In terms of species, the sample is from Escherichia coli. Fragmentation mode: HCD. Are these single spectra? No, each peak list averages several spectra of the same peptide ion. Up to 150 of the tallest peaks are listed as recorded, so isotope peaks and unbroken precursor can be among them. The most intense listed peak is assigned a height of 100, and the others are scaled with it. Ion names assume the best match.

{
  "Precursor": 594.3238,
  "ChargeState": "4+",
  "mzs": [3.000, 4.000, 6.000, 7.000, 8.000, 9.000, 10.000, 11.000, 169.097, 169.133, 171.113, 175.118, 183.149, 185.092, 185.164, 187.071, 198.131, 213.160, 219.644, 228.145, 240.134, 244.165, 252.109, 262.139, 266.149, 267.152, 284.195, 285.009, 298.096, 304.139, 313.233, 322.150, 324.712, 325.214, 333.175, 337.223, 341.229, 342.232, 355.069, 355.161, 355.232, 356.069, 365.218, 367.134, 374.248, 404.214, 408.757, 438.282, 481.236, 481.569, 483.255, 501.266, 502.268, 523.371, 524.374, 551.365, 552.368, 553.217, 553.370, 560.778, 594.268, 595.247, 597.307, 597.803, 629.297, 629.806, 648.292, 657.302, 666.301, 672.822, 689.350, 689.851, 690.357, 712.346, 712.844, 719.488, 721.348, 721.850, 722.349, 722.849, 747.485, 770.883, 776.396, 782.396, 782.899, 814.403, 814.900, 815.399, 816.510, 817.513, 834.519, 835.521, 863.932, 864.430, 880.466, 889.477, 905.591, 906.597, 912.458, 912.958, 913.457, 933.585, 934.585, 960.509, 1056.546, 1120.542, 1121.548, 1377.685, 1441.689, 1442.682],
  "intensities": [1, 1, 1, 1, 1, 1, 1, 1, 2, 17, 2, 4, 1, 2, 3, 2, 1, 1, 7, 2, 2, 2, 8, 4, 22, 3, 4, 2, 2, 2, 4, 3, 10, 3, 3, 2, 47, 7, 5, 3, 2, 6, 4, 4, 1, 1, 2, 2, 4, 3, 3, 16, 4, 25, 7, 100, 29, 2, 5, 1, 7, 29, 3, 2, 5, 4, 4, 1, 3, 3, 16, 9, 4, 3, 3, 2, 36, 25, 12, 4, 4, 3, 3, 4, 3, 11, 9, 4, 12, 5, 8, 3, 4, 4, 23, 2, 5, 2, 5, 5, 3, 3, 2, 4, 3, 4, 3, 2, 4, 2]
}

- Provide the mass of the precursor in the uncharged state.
  Subtract 1.00728 from the m/z and multiply the result by 4: 2373.266 Da.

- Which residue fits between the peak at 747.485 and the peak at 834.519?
  The gap is 87.034, which matches serine (S), residue mass 87.032.

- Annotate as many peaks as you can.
  y2 +DK = 262.139; y3 +A = 333.175; y4 +A = 404.214; y5 +P = 501.266; y7 +M(ox)K = 776.396; y8 +L = 889.477; y9 +A = 960.509; y10 +C(cam) = 1120.542; y10++ = 560.778; y12++ +SH = 672.822; y13 +P = 1441.689; y13++ = 721.348; y13+++ = 481.236; y14++ +V = 770.883; y15++ +S = 814.403; y16++ +V = 863.932; y17++ +P = 912.458; b2 +RA = 228.145; b3 +L = 341.229; b4 +P = 438.282; b4++ = 219.644; b5 +L = 551.365; b6++ +P = 324.712; b7 +V = 747.485; b7++ = 374.248; b8 +S = 834.519; b9 +V = 933.585; y5-H2O = 483.255; y10-CH4SO = 1056.546; y13-CH4SO = 1377.685; y13-CH4SO++ = 689.350; y13-H2O++ = 712.346; y15-CH4SO++ = 782.396; y17-CH4SO++ = 880.466; b8-H2O = 816.510; b8-H2O++ = 408.757; a3 = 313.233; a5 = 523.371; a7 = 719.488; a9 = 905.591; int PA = 169.097; int PS = 185.092; int AD = 187.071; int PAA = 240.134; int HC(cam) = 298.096; int PSH-H2O = 304.139; int PSH = 322.150; int PAAD = 355.161; int PSHC(cam)A = 553.217; int PSHC(cam)AL = 666.301; b6++ isotope = 325.214; b3 isotope = 342.232; y13+++ isotope = 481.569; y5 isotope = 502.268; a5 isotope = 524.374; b5 isotope = 552.368; b5 2nd isotope = 553.370; y13-CH4SO++ isotope = 689.851; y13-CH4SO++ 2nd isotope = 690.357; y13-H2O++ isotope = 712.844; y13++ isotope = 721.850; y13++ 2nd isotope = 722.349; y13++ 3rd isotope = 722.849; y15-CH4SO++ isotope = 782.899; y15++ isotope = 814.900; y15++ 2nd isotope = 815.399; b8-H2O isotope = 817.513; b8 isotope = 835.521; y16++ isotope = 864.430; a9 isotope = 906.597; y17++ isotope = 912.958; y17++ 2nd isotope = 913.457; b9 isotope = 934.585; y10 isotope = 1121.548; y13 isotope = 1442.682

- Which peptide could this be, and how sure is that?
  1) RALPLPVSVPSHC(cam)ALM(ox)KPAADK, probability 99%

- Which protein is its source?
  Malonyl CoA-acyl carrier protein transacylase (fabD, P0AAI9), residues 190 to 211.

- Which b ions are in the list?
  b2, b3, b4, b5, b6, b7, b8 and b9.

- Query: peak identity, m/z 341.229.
  The ion b3 accounts for m/z 341.229: the first 3 residues (RAL), charge 1+.

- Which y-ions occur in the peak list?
  y2, y3, y4, y5, y7, y8, y9, y10, y12, y13, y14, y15, y16 and y17.